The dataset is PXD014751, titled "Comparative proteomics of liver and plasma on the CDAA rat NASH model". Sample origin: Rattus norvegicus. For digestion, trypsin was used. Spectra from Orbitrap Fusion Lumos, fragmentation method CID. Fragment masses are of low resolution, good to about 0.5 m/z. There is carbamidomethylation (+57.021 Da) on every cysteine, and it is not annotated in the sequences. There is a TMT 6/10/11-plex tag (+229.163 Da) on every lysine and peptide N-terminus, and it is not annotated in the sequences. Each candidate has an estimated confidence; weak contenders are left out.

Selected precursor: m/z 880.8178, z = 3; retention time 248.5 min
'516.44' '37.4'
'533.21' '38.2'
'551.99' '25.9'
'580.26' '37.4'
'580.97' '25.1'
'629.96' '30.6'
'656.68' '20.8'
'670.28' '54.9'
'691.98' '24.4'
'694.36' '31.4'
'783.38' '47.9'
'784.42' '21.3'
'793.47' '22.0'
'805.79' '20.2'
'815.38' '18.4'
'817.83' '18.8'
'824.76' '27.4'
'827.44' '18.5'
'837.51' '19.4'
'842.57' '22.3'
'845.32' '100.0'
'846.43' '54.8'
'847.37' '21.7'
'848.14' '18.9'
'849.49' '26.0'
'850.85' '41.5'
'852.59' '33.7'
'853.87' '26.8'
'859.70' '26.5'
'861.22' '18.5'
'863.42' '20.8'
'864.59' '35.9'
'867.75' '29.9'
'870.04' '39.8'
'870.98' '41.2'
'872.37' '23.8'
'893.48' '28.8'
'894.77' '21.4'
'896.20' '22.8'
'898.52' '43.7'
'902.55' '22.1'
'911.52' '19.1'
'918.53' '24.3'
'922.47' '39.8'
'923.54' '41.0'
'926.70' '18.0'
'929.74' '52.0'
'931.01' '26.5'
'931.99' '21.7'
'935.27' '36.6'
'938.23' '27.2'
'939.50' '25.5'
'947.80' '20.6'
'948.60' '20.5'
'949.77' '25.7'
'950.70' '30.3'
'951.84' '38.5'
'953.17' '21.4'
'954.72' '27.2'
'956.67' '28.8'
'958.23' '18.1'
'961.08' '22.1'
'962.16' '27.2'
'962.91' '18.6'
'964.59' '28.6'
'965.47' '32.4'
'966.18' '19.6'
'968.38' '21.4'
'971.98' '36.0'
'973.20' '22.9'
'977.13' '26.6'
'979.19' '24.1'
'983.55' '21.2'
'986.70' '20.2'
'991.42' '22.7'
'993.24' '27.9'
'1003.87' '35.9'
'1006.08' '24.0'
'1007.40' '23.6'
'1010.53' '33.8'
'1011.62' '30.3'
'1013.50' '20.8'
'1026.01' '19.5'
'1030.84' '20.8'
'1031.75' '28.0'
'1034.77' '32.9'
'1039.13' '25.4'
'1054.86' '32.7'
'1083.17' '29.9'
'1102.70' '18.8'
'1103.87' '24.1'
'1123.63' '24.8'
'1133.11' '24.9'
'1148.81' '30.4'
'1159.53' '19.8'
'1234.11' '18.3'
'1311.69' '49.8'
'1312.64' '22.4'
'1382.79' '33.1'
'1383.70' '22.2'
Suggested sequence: IVAFGQWAGVAGMINILHGMGLR (99%)
Elemental formula: C118[13C]4H195N32[15N]O28S2 | Calculated monoisotopic mass: 2639.4395 Da | Cleavages seen: 12 of 22 | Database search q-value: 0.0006 | From protein: Aminoadipate-semialdehyde synthase (Aass, A0ABK0LRQ7) | Protein positions: 170-192 | Observed mass: 2639.432 Da | Stretches of unproven order: I1-Q6, W7-G9, N15-I16, G21-R23
Peak assignments:
670.28 → y6
929.74 → b16++
1311.69 → y12
783.38 → y7
898.52 → y17++
533.21 → y5
1010.53 → y9
1382.79 → y13
1054.86 → b18++
694.36 → b12++
1148.81 → b20++
1083.17 → b19++
1123.63 → y10
691.98 → y13++
1312.64 → y12 iso1
1383.70 → y13 iso1
784.42 → y7 iso1
1013.50 → b7-H2O
1159.53 → b9
827.44 → b6-H2O